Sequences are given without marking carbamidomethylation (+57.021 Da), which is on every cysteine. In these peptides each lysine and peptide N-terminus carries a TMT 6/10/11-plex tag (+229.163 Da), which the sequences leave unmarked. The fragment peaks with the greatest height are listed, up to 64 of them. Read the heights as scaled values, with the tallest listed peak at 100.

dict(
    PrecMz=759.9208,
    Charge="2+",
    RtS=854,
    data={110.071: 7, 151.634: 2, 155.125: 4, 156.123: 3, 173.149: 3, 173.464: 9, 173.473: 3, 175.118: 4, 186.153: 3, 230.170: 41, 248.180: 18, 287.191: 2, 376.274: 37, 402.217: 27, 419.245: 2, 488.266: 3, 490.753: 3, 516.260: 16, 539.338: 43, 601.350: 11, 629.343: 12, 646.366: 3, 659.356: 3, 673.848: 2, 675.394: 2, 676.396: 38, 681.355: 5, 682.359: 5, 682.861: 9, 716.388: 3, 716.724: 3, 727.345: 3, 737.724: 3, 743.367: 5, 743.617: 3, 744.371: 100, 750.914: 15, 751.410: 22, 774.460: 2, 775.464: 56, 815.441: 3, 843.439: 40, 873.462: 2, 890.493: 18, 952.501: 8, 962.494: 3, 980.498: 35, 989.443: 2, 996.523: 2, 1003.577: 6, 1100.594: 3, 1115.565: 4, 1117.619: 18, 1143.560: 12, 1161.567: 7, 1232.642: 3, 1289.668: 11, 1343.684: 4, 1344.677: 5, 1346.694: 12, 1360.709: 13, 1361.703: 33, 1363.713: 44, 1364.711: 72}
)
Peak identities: y1 +K 376.274 | y2 +Y 539.338 | y3 +H 676.396 | y4 +V 775.464 | y5 +D 890.493 | y6 +I 1003.577 | y7 +N 1117.619 | y8 +D 1232.642 | b1 +G 287.191 | b2 +D 402.217 | b3 +N 516.260 | b4 +I 629.343 | b5 +D 744.371 | b6 +V 843.439 | b7 +H 980.498 | b7(2+) 490.753 | b8 +Y 1143.560 | y5-NH3 873.462 | y7-NH3 1100.594 | b5-NH3 727.345 | b7-H2O 962.494 | a3 488.266 | a4 601.350 | a6 815.441 | a7 952.501 | a8 1115.565 | precursor-H2O(2+) 750.914 | precursor-NH3(2+) 751.410 | imm(H) 110.071 | cleaved tag 230.170
Putative peptide: GDNIDVHYK [very strong, 99%]
Modified residues: only the fixed ones; Calculated mass: 1517.8244 Da; Precursor neutral mass: 1517.827 Da

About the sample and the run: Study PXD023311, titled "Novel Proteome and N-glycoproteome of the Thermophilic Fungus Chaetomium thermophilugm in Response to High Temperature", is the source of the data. The sample was obtained from Thermochaetoides thermophila. Sample conditions: strain: CGMCC 3.17990; material: mycelium; medium: CCM medium; time: 3 days growth; temperature: 30, 50 and 55 °C mixed in one TMT set; fraction: 11. Digestion of the proteins employed trypsin. Acquisition: HCD on Q Exactive Plus.